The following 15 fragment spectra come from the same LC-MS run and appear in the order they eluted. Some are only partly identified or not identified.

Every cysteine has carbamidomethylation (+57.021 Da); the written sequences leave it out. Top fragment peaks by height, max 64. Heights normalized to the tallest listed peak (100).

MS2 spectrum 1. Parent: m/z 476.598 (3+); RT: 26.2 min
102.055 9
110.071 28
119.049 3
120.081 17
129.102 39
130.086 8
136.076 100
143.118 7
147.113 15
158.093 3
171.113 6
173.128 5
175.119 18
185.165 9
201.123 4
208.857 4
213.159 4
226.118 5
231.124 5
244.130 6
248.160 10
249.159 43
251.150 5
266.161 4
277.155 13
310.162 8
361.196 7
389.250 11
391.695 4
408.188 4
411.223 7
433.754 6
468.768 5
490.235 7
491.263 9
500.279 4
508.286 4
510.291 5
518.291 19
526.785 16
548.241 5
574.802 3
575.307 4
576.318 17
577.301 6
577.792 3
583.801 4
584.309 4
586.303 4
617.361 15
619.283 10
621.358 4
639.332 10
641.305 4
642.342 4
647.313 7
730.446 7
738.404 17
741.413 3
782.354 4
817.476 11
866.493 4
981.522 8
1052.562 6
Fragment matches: 136.076 (Imm-Y); 249.159 (a2); 129.102 (y1-18); 576.318 (y10(2+)); 738.404 (y6); 526.785 (y9(2+)); 147.113 (y1); 277.155 (b2); 248.160 (y2); 639.332 (y5); 491.263 (y8(2+)); 185.165 (int LV-28); 102.055 (Imm-E); 130.086 (y1-17); 981.522 (y8); 143.118 (int VA-28); 361.196 (y6-17(2+)); 411.223 (y3); 1052.562 (y9); 171.113 (int VA); 244.130 (int DK); 433.754 (y7(2+)); 510.291 (y4); 213.159 (int LV); 866.493 (y7); 500.279 (b9-18(2+))
Shortlist:
1. YLVADKVEVYTK: 99%

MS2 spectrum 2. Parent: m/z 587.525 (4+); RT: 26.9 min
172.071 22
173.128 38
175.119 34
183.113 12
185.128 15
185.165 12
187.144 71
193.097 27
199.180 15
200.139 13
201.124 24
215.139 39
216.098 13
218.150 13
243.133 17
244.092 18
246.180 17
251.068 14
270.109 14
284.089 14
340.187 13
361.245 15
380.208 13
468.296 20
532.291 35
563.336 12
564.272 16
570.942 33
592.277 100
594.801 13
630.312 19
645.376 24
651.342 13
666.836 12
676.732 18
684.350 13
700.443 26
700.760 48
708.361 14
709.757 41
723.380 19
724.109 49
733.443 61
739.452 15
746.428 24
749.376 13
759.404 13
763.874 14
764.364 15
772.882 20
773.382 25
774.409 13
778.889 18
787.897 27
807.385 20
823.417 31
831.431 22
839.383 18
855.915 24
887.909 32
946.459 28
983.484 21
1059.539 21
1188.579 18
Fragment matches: 592.277 (y15(3+)); 175.119 (y1); 887.909 (y15(2+)); 855.915 (y15-64(2+)); 172.071 (b2); 807.385 (y14-64(2+)); 630.312 (y10(2+)); 839.383 (y14(2+)); 284.089 (b3-17); 380.208 (y6(2+)); 759.404 (y6)
Shortlist:
1. GNEASLPGDM[Oxidation]VTHFDADEIRR via the M+1 peak: 70%

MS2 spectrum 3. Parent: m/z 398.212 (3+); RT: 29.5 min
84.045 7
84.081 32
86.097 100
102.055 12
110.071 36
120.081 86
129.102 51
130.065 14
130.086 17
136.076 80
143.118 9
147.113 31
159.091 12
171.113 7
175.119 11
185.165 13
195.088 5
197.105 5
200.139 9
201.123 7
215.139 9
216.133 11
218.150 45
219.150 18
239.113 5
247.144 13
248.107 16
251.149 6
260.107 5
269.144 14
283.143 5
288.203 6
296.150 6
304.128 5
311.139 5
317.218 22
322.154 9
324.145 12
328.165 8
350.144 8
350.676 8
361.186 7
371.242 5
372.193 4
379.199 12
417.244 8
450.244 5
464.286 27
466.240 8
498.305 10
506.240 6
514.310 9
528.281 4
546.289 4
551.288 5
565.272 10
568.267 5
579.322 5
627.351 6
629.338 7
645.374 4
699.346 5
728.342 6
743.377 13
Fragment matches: 120.081 (Imm-F); 136.076 (Imm-Y); 129.102 (y1-18); 218.150 (y2); 84.081 (Imm-K-17); 147.113 (y1); 464.286 (y4); 317.218 (y3); 219.150 (int FV-28); 130.086 (y1-17); 247.144 (int FV); 159.091 (Imm-W); 379.199 (b3); 216.133 (b2); 565.272 (b4); 143.118 (int VA-28); 200.139 (y2-18); 361.186 (b3-18); 201.123 (y2-17); 171.113 (int VA); 728.342 (b5); 627.351 (y5); 283.143 (b4(2+)); 311.139 (int YF)
Shortlist:
1. SKYWYFVAK via the M+1 peak: 99%

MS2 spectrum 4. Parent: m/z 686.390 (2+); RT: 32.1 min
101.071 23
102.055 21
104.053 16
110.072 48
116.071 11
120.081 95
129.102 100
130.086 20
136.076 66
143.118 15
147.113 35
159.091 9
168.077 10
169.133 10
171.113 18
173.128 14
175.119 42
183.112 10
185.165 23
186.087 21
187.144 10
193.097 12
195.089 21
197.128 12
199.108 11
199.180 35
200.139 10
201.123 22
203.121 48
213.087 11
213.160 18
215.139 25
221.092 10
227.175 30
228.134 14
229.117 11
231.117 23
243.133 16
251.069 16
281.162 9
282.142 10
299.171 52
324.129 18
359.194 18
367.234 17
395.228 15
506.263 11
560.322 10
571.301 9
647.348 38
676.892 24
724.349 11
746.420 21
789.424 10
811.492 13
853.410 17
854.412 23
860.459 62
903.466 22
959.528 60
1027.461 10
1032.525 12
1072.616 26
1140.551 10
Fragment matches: 860.459 (y9); 959.528 (y10); 299.171 (b3); 175.119 (y1); 647.348 (y7); 1072.616 (y11); 676.892 (precursor-18(2+)); 101.071 (a1); 186.087 (b2); 746.420 (y8); 395.228 (b4-17); 228.134 (int GGL); 168.077 (b2-18); 282.142 (b3-17); 281.162 (b3-18)
Shortlist:
1. QGLIVNVSSAGGLR via the M+1 peak: 99%

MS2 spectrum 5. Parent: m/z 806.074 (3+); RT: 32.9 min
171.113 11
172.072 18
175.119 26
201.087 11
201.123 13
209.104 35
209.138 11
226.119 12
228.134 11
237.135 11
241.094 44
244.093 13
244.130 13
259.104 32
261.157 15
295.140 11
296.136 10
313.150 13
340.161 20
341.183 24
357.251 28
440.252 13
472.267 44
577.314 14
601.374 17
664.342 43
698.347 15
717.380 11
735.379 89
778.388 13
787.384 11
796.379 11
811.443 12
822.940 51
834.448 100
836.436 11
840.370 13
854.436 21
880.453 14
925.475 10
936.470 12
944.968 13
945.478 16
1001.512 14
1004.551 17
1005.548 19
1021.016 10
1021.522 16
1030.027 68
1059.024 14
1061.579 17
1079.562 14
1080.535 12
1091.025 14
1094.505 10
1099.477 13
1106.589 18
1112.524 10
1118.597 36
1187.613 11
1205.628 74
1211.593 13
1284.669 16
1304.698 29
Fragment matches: 834.448 (y7); 735.379 (y6); 1205.628 (y12); 1030.027 (y20(2+)); 822.940 (y16(2+)); 472.267 (y3-18); 241.094 (b3-18); 664.342 (y5); 1118.597 (y11); 259.104 (b3); 1304.698 (y13); 175.119 (y1); 341.183 (int PDK); 340.161 (b4-18); 1005.548 (y9 M+1); 172.072 (b2); 1061.579 (y10); 1004.551 (y9); 1021.522 (y20-17(2+)); 945.478 (y18(2+) M+1); 1079.562 (y21(2+)); 880.453 (y17(2+)); 577.314 (y4); 1001.512 (y19(2+)); 440.252 (int PDKV); 1211.593 (b12); 244.130 (int DK); 944.968 (y18(2+)); 1187.613 (y12-18); 228.134 (int GGI); 171.113 (int GI); 1021.016 (y20-18(2+)); 1094.505 (b11-18); 1112.524 (b11)
Shortlist:
1. GNSVGIEDPDKVSGGGIVASSW[Oxidation]LR: 70%

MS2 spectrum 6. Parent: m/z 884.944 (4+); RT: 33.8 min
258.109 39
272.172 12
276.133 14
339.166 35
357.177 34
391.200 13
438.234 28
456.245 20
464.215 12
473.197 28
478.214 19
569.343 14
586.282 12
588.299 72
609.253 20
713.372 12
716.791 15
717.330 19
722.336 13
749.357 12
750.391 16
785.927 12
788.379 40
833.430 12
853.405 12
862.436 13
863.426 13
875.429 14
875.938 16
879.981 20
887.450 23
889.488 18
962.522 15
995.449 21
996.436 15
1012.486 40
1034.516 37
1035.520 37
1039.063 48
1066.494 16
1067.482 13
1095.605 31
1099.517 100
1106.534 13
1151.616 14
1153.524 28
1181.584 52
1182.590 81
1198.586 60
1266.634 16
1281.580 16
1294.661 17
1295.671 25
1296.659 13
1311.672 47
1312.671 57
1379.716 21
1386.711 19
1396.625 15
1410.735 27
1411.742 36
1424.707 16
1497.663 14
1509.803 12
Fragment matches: 1153.524 (y10); 995.449 (y8); 609.253 (y5); 478.214 (y4); 889.488 (b18(2+)); 1066.494 (y9); 1281.580 (y12); 1396.625 (y13); 1497.663 (y14); 722.336 (y6)
Shortlist:
1. LKPAFVKPHGSVTAAN[Deamidated]ASFLTDGASACLIMSEDK via the M+2 peak: 65%
2. LKPAFVKPHGSVTAANASFLTDGASACLIMSEDK via the M+3 peak: 25%
The extra dalton could be deamidation or an isotope peak.

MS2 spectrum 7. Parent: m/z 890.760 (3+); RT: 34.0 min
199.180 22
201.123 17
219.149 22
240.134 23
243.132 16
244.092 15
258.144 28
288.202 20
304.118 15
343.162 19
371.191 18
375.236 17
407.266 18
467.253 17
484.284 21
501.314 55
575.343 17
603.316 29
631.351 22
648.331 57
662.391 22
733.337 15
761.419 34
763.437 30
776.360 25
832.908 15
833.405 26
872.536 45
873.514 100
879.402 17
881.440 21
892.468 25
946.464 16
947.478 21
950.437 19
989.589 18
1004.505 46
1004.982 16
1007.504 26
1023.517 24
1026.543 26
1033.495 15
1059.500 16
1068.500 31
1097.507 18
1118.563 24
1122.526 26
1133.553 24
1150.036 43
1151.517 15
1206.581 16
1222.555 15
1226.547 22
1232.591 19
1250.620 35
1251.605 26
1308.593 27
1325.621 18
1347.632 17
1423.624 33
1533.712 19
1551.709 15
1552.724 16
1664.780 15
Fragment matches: 1150.036 (y20(2+)); 1423.624 (y13); 1068.500 (y19(2+)); 763.437 (y7); 258.144 (b3); 1308.593 (y12); 1122.526 (y10); 833.405 (y15(2+) M+1); 1007.504 (y9); 776.360 (y14(2+)); 892.468 (y8); 1118.563 (b10); 240.134 (b3-18); 662.391 (y6); 288.202 (y2); 1533.712 (y14-18); 343.162 (int DQV); 375.236 (y3); 575.343 (y5); 946.464 (y17(2+)); 1059.500 (y19-18(2+)); 1552.724 (y14 M+1); 1206.581 (y21(2+)); 832.908 (y15(2+)); 1551.709 (y14); 1664.780 (y15)
Shortlist:
1. GLSLYEDQVLKDGEDDETSTVSLR via the M+1 peak: 99%

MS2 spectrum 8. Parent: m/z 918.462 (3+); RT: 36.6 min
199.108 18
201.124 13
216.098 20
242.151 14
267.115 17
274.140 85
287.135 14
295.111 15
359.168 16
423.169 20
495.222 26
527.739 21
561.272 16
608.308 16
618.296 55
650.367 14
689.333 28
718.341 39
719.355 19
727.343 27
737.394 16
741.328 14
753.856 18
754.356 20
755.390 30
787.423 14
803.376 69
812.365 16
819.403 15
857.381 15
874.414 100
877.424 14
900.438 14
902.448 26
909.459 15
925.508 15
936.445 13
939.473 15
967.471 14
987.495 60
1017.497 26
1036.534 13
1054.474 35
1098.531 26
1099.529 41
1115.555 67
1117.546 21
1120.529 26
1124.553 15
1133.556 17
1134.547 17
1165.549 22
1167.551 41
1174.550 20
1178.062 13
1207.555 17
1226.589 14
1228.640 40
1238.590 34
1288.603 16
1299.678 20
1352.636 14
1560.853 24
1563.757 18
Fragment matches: 874.414 (y9); 803.376 (y8); 1115.555 (y11); 987.495 (y10); 618.296 (y6); 1167.551 (b11); 1099.529 (y11-17 M+1); 1228.640 (y12); 718.341 (b14-18(2+)); 1054.474 (b10); 1238.590 (b12); 689.333 (y7); 727.343 (b14(2+)); 1098.531 (y11-17); 527.739 (b10(2+)); 1299.678 (y13); 216.098 (int NT); 754.356 (b15-17(2+)); 753.856 (b15-18(2+)); 812.365 (b8); 561.272 (y5); 819.403 (b16(2+)); 857.381 (y9-17); 242.151 (int QI); 287.135 (int ANT); 741.328 (b7); 1352.636 (b13)
Shortlist:
1. AGAFEHQANQIANTAIQLANAGGNTNR via the M+1 peak: 99%

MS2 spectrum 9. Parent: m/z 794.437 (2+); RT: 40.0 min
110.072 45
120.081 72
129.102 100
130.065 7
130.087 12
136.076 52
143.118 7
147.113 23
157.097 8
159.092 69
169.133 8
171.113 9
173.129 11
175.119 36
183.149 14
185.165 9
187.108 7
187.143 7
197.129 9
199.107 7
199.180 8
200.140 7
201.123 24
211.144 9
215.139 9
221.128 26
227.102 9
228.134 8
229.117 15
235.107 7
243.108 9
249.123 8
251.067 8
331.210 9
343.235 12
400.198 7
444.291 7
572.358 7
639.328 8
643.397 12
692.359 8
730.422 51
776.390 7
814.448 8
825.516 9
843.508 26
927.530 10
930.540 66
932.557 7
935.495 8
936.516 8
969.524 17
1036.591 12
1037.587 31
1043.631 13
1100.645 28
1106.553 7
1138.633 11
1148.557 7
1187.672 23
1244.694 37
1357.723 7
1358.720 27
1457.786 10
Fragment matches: 129.102 (a2); 159.092 (Imm-W); 930.540 (y9); 730.422 (y7); 1244.694 (y13); 175.119 (y1); 1100.645 (y11); 843.508 (y8); 201.123 (int LS); 1187.672 (y12); 1043.631 (y10); 643.397 (y6); 173.129 (int LS-28); 171.113 (int GL); 331.210 (y3); 157.097 (b2); 639.328 (b7-18); 444.291 (y4); 143.118 (int GL-28); 400.198 (b4); 572.358 (y5)
Shortlist:
1. GVWGSGLSISAQLGVR via the M+1 peak: 99%

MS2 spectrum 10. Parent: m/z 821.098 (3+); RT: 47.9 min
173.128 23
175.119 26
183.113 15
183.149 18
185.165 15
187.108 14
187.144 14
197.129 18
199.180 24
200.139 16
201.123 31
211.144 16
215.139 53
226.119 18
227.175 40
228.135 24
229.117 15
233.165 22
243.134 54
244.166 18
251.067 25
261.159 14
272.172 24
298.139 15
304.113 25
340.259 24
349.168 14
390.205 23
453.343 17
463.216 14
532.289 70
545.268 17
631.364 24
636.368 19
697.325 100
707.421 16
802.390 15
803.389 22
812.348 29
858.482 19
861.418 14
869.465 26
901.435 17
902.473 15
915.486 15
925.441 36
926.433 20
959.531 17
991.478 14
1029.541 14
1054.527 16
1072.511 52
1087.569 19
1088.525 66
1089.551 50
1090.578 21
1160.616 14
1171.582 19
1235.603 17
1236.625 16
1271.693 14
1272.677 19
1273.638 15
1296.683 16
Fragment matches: 697.325 (y6); 243.134 (b2); 215.139 (a2); 1072.511 (y9); 925.441 (y8); 812.348 (y7); 390.205 (b3); 1171.582 (y10); 1272.677 (b11-17); 858.482 (b7-17); 261.159 (y2); 463.216 (y4); 1271.693 (b11-18); 349.168 (y6(2+))
Shortlist:
1. ELFIKPFVDVTVFIDPHDSNK via the M+1 peak: 90%

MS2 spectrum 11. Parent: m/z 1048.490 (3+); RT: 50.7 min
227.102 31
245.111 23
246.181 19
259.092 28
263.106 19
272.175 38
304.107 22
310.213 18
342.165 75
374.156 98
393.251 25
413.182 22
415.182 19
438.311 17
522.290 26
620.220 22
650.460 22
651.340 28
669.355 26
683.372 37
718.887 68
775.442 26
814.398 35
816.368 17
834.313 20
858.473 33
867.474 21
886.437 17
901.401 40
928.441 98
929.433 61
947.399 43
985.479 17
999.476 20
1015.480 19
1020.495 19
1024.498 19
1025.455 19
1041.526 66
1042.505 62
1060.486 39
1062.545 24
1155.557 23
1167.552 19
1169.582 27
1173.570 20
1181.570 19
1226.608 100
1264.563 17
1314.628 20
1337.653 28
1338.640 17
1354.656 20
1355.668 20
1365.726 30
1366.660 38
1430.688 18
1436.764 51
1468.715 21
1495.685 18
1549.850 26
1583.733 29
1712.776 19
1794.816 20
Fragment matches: 1226.608 (y10); 928.441 (y7); 1041.526 (y8); 1042.505 (precursor-17(3+)); 947.399 (b8); 1060.486 (b9); 814.398 (y6); 1583.733 (y13); 651.340 (y5); 1337.653 (y11-17); 259.092 (int EE); 1169.582 (y9); 522.290 (y4); 393.251 (y3); 1155.557 (b10-18); 620.220 (b5); 1468.715 (y12); 1355.668 (y11 M+1); 834.313 (b7); 1173.570 (b10); 1354.656 (y11); 1024.498 (y8-17); 1712.776 (y14); 246.181 (y2); 415.182 (int GLED); 1430.688 (b13); 985.479 (y17(2+))
Shortlist:
1. MTEEEVDLLLSGLEDNQGQINYEEFVK via the M+1 peak: 80%

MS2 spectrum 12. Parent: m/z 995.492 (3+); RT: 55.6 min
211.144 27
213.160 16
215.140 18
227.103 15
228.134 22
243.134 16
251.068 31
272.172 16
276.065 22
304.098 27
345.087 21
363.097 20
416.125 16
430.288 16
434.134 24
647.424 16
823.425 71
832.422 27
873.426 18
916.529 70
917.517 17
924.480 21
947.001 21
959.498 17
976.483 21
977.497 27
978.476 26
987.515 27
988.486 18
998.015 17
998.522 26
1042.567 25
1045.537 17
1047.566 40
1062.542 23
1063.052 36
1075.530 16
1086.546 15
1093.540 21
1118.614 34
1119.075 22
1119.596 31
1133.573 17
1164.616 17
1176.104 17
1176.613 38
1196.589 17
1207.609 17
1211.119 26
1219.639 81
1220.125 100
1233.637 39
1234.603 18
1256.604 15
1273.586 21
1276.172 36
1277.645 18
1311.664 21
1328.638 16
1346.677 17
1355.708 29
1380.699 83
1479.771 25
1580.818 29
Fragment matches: 1219.639 (y21(2+)); 823.425 (y14-18(2+)); 1176.613 (y20(2+) M+1); 1063.052 (y18(2+) M+1); 1276.172 (y22(2+)); 832.422 (y14(2+)); 1211.119 (y21-17(2+)); 998.522 (y17(2+) M+1); 434.134 (b4); 1062.542 (y18(2+)); 1119.075 (y19(2+)); 276.065 (b2); 924.480 (y16(2+)); 345.087 (b3-18); 1311.664 (y23(2+)); 363.097 (b3); 1346.677 (y24-17(2+)); 1176.104 (y20(2+)); 998.015 (y17(2+)); 430.288 (y3); 416.125 (b4-18)
Shortlist:
1. CDSAISNLEFAIW[Oxidation]VLGNFGTVEDVRR: 30%

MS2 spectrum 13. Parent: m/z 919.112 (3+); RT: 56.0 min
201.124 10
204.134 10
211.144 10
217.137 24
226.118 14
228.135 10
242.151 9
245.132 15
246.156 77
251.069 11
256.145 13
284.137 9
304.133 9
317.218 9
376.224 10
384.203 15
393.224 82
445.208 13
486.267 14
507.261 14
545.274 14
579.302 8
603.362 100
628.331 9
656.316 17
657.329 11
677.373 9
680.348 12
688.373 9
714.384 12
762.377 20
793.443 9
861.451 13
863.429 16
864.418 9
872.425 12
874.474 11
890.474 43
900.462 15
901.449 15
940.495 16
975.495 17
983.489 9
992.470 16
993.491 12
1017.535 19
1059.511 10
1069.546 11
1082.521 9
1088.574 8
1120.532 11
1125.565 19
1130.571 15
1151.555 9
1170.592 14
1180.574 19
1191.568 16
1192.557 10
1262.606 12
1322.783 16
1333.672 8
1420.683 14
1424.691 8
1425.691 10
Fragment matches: 217.137 (a2); 940.495 (y8); 245.132 (b2); 1420.683 (b14); 1170.592 (y10); 445.208 (b4); 680.348 (y6); 1069.546 (y9); 204.134 (y2); 317.218 (y3); 793.443 (y7); 1333.672 (y11); 579.302 (y5)
Shortlist:
1. MIAEVDTTNSGTISYTEFLTMMLGK via the M+2 peak: 85%

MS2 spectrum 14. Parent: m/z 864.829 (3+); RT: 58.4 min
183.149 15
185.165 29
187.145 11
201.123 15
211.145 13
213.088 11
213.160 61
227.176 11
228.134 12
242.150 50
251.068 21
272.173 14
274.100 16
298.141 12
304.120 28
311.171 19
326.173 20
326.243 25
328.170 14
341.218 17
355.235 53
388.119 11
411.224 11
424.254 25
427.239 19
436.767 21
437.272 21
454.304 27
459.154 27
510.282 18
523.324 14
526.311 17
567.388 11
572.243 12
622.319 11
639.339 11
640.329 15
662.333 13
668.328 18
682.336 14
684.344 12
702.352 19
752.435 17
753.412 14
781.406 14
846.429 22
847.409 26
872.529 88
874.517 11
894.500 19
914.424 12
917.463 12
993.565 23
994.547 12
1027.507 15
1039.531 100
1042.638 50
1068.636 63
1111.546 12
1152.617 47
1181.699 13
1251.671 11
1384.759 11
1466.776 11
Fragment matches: 872.529 (y8); 213.160 (b2); 1042.638 (y10); 185.165 (a2); 326.243 (b3); 993.565 (b9); 437.272 (y8(2+) M+1); 436.767 (y8(2+)); 326.173 (int PLD); 894.500 (b8); 427.239 (int PMVV); 668.328 (int PLDENV); 328.170 (int PMV); 1384.759 (y13)
Shortlist:
1. VLLPLDENVLTDNLGLPMVVVVTK via the M+1 peak: 85%

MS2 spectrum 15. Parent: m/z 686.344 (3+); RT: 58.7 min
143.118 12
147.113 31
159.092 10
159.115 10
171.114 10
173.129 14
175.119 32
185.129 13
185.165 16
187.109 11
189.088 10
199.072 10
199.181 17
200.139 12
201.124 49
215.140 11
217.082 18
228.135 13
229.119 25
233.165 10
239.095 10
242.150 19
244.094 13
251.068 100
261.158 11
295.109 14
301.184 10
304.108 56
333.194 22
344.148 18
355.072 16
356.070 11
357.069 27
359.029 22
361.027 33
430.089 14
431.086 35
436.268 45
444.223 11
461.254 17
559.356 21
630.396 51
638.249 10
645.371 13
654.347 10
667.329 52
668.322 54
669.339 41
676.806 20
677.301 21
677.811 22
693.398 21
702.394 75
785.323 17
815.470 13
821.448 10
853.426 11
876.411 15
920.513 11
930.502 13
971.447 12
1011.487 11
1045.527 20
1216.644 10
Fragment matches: 702.394 (y6); 147.113 (y1); 333.194 (y2); 1045.527 (y9); 242.150 (int IGA); 344.148 (b3); 461.254 (y3); 785.323 (b6); 645.371 (y5); 815.470 (y7); 930.502 (y8); 187.109 (a2); 444.223 (y3-17); 1011.487 (b8); 638.249 (b5); 159.092 (Imm-W)
Shortlist:
1. VDEFM[Oxidation]FLLDDIGALQWK via the M+1 peak: 98%

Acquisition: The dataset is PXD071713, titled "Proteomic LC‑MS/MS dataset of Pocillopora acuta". Sample species: Pocillopora acuta. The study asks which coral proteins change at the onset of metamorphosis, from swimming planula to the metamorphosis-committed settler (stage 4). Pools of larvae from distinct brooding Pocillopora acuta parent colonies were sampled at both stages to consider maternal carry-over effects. Sample conditions: material: whole larvae (pool of 10); time: stage 4 settler. Enzymatic digestion was performed using trypsin. Fragmentation by HCD; spectra measured on Q Exactive HF.